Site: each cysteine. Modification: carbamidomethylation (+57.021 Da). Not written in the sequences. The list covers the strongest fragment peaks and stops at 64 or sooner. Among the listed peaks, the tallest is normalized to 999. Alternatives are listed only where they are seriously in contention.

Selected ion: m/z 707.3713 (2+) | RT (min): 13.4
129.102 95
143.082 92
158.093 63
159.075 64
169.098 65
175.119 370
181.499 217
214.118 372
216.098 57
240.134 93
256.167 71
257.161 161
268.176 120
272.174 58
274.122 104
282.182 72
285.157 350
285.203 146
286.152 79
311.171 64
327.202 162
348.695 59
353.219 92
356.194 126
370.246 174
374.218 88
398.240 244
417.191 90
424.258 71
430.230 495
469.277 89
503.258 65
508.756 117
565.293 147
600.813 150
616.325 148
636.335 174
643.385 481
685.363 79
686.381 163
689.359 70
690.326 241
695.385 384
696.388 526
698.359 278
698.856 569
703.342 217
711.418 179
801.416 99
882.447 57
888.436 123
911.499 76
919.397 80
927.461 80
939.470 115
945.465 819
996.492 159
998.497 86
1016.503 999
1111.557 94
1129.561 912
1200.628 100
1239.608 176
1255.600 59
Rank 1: AAAALAGSDQKPGEK, probability 99%
PTMs: none; Bonds covered: 9 of 14; Protein's organism: Toxoplasma gondii; Stretches of unproven order: Q10-K11, P12-K15
Peak identities:
129.102 95 y(1)-H2O
143.082 92 b(2)
158.093 63 ?
159.075 64 ?
169.098 65 ?
175.119 370 ?
181.499 217 ?
214.118 372 b(3)
216.098 57 int(AGS)
240.134 93 ?
256.167 71 int(AAL)
257.161 161 a(4)
268.176 120 ?
272.174 58 ?
274.122 104 ?
282.182 72 ?
285.157 350 b(4)
285.203 146 ?
286.152 79 ?
311.171 64 ?
327.202 162 int(AAAL)
348.695 59 ?
353.219 92 ?
356.194 126 ?
370.246 174 a(5)
374.218 88 ?
398.240 244 b(5)
417.191 90 ?
424.258 71 ?
430.230 495 y(4)
469.277 89 b(6)
503.258 65 ?
508.756 117 y(10)++
565.293 147 y(11)++
600.813 150 y(12)++
616.325 148 ?
636.335 174 y(13)++
643.385 481 ?
685.363 79 ?
686.381 163 y(6)
689.359 70 ?
690.326 241 ?
695.385 384 ?
696.388 526 ?
698.359 278 p-H2O++
698.856 569 p-NH3++
703.342 217 ?
711.418 179 ?
801.416 99 y(7)
882.447 57 ?
888.436 123 y(8)
911.499 76 ?
919.397 80 ?
927.461 80 y(9)-H2O
939.470 115 ?
945.465 819 y(9)
996.492 159 ?
998.497 86 y(10)-H2O
1016.503 999 y(10)
1111.557 94 ?
1129.561 912 ?
1200.628 100 y(12)
1239.608 176 ?
1255.600 59 ?

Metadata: Taxonomy: Toxoplasma gondii ME49. Experimental condition: strain: ME49; extract: in-gel tryptic digest. The enzyme used for digestion was trypsin. Measurements were performed with Orbitrap Eclipse as the instrument.